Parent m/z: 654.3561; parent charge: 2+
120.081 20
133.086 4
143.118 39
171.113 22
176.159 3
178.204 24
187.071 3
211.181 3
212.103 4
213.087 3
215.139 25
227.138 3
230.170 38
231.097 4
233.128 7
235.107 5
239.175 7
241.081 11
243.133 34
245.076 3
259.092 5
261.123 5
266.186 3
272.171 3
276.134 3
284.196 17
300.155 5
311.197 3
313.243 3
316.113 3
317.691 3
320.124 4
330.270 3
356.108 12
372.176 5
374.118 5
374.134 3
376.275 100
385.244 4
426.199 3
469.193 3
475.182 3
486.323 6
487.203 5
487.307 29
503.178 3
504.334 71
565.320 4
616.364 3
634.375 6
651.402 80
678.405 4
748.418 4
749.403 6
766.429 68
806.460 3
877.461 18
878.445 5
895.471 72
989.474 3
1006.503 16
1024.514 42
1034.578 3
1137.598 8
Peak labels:
376.275	y1
504.334	y2
651.402	y3
766.429	y4
895.471	y5
1024.514	y6
1137.598	y7
171.113	b2
284.196	b3
486.323	y2-H2O
487.307	y2-NH3
634.375	y3-NH3
748.418	y4-H2O
749.403	y4-NH3
877.461	y5-H2O
878.445	y5-NH3
1006.503	y6-H2O
266.186	b3-H2O
143.118	a2
215.139	int LE-CO
231.097	int EE-CO
241.081	int EE-H2O
243.133	int LE
245.076	int ED
259.092	int EE
276.134	int FQ
356.108	int EED-H2O
372.176	int LEE
374.118	int EED
487.203	int LEED
120.081	imm. F
230.170	tag ion
Putative peptide: GLLEEDFQK(+229.16)
Probability: 99%
Precursor error: +0.4 ppm
Matched intensity: 85%
Bonds covered: 7 of 8
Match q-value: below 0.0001
From protein: Serine hydroxymethyltransferase, cytosolic (Shmt1, P50431)
Protein positions: 406-414
Protein's organism: Mus musculus
Precursor neutral mass: 1306.698 Da

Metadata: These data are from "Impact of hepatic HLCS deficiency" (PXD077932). The specimen is from Mus musculus. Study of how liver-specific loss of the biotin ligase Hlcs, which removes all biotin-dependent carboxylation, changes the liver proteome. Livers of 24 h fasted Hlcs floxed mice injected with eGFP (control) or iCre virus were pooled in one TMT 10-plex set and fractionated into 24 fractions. Experimental condition: run type: fraction series; material: liver; genotype: Hlcs floxed; time: 24 h fasted; tmt mix: eGFP-injected control and iCre-injected Hlcs liver knockout; fraction: 24. Enzymatic digestion was performed using trypsin. The peptide ions were fragmented by HCD; the mass spectrometer was Orbitrap Fusion Lumos.